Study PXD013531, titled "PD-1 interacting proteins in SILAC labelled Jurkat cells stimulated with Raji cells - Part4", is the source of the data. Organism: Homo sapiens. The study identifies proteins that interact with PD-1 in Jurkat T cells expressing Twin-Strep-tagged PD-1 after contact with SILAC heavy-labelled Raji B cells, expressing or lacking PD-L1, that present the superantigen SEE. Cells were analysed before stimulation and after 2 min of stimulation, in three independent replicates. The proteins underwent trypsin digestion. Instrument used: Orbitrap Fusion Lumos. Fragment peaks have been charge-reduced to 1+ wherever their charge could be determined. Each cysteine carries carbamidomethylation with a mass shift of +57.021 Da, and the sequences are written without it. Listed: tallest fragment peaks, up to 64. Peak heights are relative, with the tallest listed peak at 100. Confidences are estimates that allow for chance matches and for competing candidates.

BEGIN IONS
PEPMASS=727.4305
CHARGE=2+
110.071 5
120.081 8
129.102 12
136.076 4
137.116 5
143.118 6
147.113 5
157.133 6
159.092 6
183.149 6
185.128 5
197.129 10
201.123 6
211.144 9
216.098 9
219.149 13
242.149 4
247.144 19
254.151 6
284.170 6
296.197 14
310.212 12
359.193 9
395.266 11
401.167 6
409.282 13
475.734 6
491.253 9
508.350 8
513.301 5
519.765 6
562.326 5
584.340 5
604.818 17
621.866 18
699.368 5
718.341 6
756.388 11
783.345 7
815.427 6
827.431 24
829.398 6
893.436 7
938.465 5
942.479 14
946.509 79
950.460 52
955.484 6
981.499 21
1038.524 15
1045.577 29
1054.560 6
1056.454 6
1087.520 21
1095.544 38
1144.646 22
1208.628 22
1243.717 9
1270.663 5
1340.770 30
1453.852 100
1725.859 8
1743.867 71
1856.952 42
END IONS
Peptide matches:
  LPVVVPLHSLDEK(+8): 0.99
Modified residues: a heavy SILAC label on K13 | Formula: C61[13C]6H112N14[15N]2O19 | Precursor mass error: +2.3 ppm | Cleavages seen: 6 of 12 | Protein match: ATP-dependent clpX-like chaperone, mitochondrial (CLPX, O76031) | Residues whose order the peaks leave open: P6-D11, E12-K13
Annotated peaks:
110.071 Imm-H
137.116 y1-H2O
183.149 a2
211.144 b2
284.170 y2
296.197 PVV internal
310.212 b3
395.266 PVVV internal
409.282 b4
508.350 b5
946.509 y8
1045.577 y9
1144.646 y10
1243.717 y11
1340.770 y12
1453.852 precursor